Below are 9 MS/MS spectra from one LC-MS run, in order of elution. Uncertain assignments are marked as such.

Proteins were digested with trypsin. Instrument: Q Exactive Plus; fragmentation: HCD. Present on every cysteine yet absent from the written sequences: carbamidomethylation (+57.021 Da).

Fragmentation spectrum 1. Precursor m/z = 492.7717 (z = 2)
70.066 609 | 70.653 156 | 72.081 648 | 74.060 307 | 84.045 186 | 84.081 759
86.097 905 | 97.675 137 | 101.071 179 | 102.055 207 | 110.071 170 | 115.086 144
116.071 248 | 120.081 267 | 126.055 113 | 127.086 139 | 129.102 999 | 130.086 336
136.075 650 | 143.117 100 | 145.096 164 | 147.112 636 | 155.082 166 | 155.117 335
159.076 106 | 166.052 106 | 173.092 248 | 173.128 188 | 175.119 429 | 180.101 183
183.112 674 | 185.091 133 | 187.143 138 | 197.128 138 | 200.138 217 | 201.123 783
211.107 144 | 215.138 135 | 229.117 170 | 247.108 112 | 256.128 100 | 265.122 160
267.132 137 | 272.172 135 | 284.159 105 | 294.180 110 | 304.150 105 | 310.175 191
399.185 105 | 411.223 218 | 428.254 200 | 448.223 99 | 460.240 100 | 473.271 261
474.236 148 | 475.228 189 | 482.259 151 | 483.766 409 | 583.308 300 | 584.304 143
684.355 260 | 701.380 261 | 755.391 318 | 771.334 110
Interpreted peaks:
70.066	imm P
74.060	imm T
84.045	imm E-H2O
84.081	imm K-NH3
86.097	imm L/I
102.055	imm E
129.102	y1-H2O
130.086	y1-NH3
147.112	y1
180.101	y4-NH3 2+
267.132	b2-NH3
284.159	b2
399.185	b3
473.271	y5
483.766	p-H2O 2+
684.355	y7-NH3
701.380	y7
Top hit: [+26.0157]-EKDLPAGTK
Est. probability: 65%

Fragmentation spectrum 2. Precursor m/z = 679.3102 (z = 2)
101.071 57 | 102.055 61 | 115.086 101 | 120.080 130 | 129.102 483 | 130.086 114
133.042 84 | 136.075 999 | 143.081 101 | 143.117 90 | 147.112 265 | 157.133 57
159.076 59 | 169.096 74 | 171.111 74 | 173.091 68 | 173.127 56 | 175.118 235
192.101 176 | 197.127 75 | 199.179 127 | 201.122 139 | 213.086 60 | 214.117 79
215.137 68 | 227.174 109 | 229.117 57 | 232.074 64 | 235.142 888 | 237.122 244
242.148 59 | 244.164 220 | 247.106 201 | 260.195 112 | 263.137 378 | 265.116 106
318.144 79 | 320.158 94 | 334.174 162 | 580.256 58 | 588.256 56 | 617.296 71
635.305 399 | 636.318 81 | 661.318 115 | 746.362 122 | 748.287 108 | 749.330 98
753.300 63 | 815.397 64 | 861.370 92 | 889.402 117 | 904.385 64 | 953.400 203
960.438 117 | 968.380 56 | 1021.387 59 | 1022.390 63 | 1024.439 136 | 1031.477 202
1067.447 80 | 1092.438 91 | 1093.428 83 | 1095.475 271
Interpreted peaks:
115.086	internal-AA-CO
129.102	y1-H2O
130.086	y1-NH3
136.075	imm Y
143.081	internal-AA
143.117	internal-VA-CO
147.112	y1
171.111	internal-VA
201.122	internal-DL-CO
229.117	internal-DL
235.142	a2
242.148	internal-VAA
260.195	y2
263.137	b2
334.174	b3
617.296	y5-H2O
635.305	y5
889.402	y8-CH4SO
953.400	y8
960.438	y9-CH4SO
1024.439	y9
1031.477	y10-CH4SO
1095.475	y10
Top hit: YVAAGM[+15.9949]NPM[+31.9898]DLK
Est. probability: 85%

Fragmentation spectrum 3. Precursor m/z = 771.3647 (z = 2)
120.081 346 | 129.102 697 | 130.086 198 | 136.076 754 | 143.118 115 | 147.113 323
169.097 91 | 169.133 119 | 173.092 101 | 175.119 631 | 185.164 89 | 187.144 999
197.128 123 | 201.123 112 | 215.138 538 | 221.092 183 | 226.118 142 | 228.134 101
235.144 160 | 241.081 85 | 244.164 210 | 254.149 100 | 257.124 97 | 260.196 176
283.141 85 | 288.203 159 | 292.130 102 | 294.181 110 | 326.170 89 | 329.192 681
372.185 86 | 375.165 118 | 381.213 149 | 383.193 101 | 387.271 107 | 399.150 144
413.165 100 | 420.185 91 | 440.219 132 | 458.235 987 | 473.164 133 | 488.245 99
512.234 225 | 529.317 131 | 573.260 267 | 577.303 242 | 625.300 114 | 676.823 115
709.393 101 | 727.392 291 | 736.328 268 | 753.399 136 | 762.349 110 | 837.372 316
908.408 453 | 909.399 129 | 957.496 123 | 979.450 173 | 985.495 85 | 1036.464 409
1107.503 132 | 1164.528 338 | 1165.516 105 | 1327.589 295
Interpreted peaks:
136.076	imm Y
173.092	internal-AT
175.119	y1
187.144	a2
197.128	b2-H2O
215.138	b2
221.092	internal-YG
257.124	internal-GAGA
292.130	internal-YGA
329.192	y3
399.150	internal-N[+0.9840]EPG
458.235	y4
488.245	b5-H2O
573.260	y5
736.328	y6
837.372	y7
908.408	y8
979.450	y9
1036.464	y10
1107.503	y11
1164.528	y12
1327.589	y13
Top hit: TIYGAGAATYN[+0.9840]EPGR
Est. probability: 99%

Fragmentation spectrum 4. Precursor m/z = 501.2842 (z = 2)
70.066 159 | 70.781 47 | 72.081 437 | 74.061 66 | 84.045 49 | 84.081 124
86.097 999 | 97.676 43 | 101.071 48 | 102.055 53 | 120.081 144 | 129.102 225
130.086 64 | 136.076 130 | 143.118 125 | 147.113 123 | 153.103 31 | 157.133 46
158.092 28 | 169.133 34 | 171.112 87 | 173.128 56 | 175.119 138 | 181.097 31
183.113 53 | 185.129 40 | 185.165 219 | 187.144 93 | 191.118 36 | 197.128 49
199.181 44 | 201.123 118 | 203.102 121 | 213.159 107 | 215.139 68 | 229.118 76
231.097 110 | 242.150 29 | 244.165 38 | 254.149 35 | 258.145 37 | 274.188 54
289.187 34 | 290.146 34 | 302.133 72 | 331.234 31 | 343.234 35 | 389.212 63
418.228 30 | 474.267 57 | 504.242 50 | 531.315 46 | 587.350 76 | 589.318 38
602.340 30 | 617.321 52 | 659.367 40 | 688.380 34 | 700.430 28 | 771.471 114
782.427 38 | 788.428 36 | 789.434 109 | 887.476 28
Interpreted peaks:
84.045	imm E-H2O
84.081	imm K-NH3
86.097	imm L/I
101.071	imm Q
102.055	imm E
129.102	y1-H2O
130.086	y1-NH3
147.113	y1
201.123	a2
229.118	b2
289.187	y3
418.228	y4
531.315	y5
659.367	y6
887.476	y8
Top hit: IDIQIEAAK at M+1
Est. probability: 90%

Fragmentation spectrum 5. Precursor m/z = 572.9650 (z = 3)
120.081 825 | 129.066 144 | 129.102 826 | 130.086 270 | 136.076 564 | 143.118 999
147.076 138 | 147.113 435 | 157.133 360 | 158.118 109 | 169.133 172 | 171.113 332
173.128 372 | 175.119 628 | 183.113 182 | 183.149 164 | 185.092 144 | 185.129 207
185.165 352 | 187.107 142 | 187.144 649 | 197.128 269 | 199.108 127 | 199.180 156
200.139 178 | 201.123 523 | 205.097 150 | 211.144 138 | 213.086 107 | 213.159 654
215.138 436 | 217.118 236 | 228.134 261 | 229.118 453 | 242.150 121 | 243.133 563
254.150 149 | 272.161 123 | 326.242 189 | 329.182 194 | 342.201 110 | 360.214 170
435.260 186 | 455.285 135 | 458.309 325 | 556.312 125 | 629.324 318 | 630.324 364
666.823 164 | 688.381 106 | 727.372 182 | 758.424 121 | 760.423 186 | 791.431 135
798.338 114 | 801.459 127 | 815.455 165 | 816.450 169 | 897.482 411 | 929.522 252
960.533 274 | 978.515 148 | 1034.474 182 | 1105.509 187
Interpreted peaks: -
Top hit: unidentified

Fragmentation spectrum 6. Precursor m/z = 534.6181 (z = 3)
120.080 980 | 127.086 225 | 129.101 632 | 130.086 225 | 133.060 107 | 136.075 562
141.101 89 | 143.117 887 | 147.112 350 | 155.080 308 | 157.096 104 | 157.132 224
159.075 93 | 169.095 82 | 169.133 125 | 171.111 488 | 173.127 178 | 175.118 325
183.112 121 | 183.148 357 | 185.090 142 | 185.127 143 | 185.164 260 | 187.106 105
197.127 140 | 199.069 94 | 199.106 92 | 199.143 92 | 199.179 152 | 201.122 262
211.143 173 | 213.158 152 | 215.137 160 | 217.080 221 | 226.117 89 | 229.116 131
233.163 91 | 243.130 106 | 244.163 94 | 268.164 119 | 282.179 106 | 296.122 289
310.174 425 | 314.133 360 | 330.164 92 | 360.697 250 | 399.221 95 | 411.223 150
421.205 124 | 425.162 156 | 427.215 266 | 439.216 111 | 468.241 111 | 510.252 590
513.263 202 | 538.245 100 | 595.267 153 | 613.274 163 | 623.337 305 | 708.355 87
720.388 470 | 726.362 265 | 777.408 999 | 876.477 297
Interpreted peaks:
127.086	internal-GP-CO
129.101	y1-H2O
130.086	y1-NH3
136.075	imm Y
143.117	a2
147.112	y1
155.080	internal-GP
157.096	internal-VG
157.132	internal-IA-CO
171.111	b2
183.148	internal-PI-CO
185.090	internal-PS
185.127	internal-IA
185.164	internal-LV-CO
199.069	internal-SE-H2O
201.122	internal-VE-CO
211.143	internal-PI
213.158	internal-LV
215.137	internal-EL-CO
217.080	internal-SE
229.116	internal-VE
243.130	internal-EL
268.164	internal-GPI
282.179	internal-PIA
296.122	internal-EPS-H2O
310.174	y2
314.133	internal-EPS
330.164	internal-SEL
360.697	y6 2+
399.221	internal-ELVG
411.223	internal-PIAE
421.205	y3-H2O
427.215	internal-PSEL
439.216	y3
510.252	y4
595.267	b6-H2O
613.274	b6
623.337	y5
708.355	b7-H2O
720.388	y6
726.362	b7
777.408	y7
876.477	y8
Top hit: AVEPSELVGPIAEYK
Est. probability: 99%

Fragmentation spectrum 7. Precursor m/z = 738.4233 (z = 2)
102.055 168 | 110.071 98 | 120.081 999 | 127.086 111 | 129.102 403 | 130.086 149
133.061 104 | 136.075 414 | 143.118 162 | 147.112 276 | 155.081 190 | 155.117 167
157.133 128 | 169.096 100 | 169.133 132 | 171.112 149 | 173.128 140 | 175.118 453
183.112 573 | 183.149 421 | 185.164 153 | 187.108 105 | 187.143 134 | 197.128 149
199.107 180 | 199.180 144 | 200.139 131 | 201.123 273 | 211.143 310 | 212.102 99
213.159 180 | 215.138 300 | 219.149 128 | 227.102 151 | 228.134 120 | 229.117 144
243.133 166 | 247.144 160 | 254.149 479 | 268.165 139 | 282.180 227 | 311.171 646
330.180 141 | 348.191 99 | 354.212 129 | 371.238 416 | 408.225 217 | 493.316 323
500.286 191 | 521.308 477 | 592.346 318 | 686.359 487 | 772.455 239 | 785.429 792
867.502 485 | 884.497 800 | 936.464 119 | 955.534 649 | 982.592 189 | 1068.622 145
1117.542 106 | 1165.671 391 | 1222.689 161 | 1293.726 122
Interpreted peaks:
102.055	imm E
127.086	internal-GP-CO
143.118	internal-AV-CO
155.081	internal-GP
155.117	a2
169.133	internal-PV-CO
171.112	internal-AV
175.118	y1
183.112	b2
183.149	internal-PL-CO
197.128	internal-PV
199.107	internal-EP-CO
211.143	internal-PL
227.102	internal-EP
254.149	b3
268.165	internal-GPL
282.180	internal-PLA
311.171	b4
354.212	y3-NH3
371.238	y3
408.225	b5
493.316	a6
500.286	y4
521.308	b6
592.346	b7
686.359	y5
785.429	y6
884.497	y7
955.534	y8
1068.622	y9
1165.671	y10
1222.689	y11
1293.726	y12
Top hit: [+26.0157]-VGAGPLAVVWEPVR
Est. probability: 90%

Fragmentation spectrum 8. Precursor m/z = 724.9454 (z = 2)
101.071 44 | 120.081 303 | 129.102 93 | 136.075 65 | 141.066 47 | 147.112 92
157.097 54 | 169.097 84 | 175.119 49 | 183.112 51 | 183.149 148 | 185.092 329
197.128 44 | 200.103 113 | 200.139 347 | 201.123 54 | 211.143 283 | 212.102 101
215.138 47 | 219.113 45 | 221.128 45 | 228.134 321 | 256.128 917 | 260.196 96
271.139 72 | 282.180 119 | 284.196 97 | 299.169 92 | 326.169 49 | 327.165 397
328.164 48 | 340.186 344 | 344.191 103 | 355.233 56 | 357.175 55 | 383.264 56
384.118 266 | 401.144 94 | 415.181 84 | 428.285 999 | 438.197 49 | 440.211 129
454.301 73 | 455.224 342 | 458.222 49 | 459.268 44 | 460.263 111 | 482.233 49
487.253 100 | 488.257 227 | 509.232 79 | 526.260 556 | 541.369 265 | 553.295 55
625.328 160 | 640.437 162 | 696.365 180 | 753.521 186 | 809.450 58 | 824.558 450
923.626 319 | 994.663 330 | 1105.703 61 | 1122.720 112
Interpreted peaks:
101.071	imm Q
129.102	y1-H2O
147.112	y1
157.097	a2
169.097	internal-PA
183.149	internal-LP-CO
185.092	b2
200.103	internal-AQ
211.143	internal-LP
228.134	a3
256.128	b3
260.196	y2
271.139	internal-AAQ
282.180	internal-LPA
284.196	internal-VAL
299.169	a4
327.165	b4
355.233	internal-AVAL
383.264	internal-VALV
428.285	y4
438.197	b5-NH3
455.224	b5
509.232	b6-NH3
526.260	b6
541.369	y5
625.328	b7
640.437	y6
696.365	b8
753.521	y7
809.450	b9
824.558	y8
923.626	y9
994.663	y10
1105.703	y11-NH3
1122.720	y11
Top hit: [+26.0157]-TGAAQAVALVLPALK
Est. probability: 90%

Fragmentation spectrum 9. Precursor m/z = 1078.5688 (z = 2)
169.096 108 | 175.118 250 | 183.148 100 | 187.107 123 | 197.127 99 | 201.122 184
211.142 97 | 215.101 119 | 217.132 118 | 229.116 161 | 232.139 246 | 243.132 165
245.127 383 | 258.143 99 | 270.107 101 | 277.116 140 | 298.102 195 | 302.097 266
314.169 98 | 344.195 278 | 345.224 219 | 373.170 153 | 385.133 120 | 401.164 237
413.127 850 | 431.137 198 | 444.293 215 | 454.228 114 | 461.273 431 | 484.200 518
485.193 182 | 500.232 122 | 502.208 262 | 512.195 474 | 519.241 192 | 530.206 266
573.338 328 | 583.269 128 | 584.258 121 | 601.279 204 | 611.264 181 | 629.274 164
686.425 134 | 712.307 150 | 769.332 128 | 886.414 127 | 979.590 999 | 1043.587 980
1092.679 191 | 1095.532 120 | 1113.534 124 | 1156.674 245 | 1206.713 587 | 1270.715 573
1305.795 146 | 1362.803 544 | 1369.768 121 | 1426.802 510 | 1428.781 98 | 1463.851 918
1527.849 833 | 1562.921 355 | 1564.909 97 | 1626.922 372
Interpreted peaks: -
Top hit: no reliable match